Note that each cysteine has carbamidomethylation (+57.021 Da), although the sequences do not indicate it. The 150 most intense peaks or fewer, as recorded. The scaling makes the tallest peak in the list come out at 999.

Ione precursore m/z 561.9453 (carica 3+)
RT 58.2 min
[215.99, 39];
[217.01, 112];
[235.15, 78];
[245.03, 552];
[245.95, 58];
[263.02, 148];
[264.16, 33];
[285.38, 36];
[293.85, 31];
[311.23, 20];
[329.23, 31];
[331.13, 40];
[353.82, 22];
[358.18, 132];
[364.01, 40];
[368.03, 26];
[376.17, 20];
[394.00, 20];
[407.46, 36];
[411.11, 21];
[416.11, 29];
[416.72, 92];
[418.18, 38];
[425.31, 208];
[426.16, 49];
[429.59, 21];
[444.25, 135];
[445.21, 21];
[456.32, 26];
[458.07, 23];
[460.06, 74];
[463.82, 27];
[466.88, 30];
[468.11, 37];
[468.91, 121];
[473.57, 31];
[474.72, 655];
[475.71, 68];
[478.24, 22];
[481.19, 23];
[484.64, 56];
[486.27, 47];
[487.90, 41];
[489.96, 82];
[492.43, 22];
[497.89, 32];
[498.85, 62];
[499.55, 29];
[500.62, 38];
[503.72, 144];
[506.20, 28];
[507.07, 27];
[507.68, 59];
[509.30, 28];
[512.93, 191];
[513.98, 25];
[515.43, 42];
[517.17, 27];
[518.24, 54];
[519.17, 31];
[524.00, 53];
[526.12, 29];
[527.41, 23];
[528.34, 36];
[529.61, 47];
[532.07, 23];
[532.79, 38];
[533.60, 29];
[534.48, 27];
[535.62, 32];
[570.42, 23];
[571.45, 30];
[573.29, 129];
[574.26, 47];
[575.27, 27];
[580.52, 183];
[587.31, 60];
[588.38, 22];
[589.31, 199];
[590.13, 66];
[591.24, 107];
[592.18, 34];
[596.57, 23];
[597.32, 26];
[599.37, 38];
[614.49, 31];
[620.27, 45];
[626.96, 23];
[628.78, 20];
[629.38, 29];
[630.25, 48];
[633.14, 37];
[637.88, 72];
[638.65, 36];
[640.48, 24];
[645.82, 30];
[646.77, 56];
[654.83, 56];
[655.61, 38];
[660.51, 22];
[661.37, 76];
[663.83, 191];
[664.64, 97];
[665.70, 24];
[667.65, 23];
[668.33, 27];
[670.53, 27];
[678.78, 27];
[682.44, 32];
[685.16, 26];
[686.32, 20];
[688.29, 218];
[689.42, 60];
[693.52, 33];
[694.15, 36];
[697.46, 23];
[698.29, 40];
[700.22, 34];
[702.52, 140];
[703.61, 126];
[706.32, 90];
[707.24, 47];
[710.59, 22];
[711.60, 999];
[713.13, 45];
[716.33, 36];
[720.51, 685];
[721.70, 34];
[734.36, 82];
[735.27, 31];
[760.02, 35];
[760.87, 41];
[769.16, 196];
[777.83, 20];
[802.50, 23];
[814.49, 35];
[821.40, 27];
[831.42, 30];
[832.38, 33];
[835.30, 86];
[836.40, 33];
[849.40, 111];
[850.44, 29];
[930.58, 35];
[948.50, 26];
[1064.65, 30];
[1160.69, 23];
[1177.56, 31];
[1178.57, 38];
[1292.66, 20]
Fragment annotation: y2 (245.03); y3 (358.18); y4 (486.27); y5 (573.29); y6 (688.29); y7 (835.30); y12++ (711.60); y12+++ (474.72); b2 (263.02); b3 (364.01); b5 (620.27); b6 (734.36); b7 (849.40); b7++ (425.31); b11++ (663.83); b12++ (720.51); y12-H2O++ (702.52); b6-H2O (716.33); b8-H2O++ (489.96); a6 (706.32); y13+++ or b13+++ (512.93); b10-NH3++ or b10-H2O++ (591.24); y13++ or b13++ (769.16); y5 M+1 (574.26); y6 M+1 (689.42); b6 M+1 (735.27); y7 M+1 (836.40); b7 M+1 (850.44)
Candidates:
* FDTKKNDFDSKLPE, 99%
Modified residues: none; Calculated mass: 1682.8152 Da; Share of listed intensity explained: 51%; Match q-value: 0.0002; Source protein: Vesicle-associated membrane protein-associated protein scs2 (scs2, O60119); Organism: Schizosaccharomyces pombe; Precursor neutral mass: 1682.814 Da; Order not fixed by the main ion series: F1-D2, P13-E14

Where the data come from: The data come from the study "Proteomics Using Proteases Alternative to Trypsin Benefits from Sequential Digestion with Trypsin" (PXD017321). This sample is of Schizosaccharomyces pombe OY26 origin. Experimental condition: strain: oy26; material: whole cell lysate; extract: in-gel digest with GluC. Enzymatic digestion was performed using Glu-C. Mass spectrometer: LTQ Orbitrap Elite. Fragmentation method: CID. Fragment masses are of low resolution, good to about 0.5 m/z.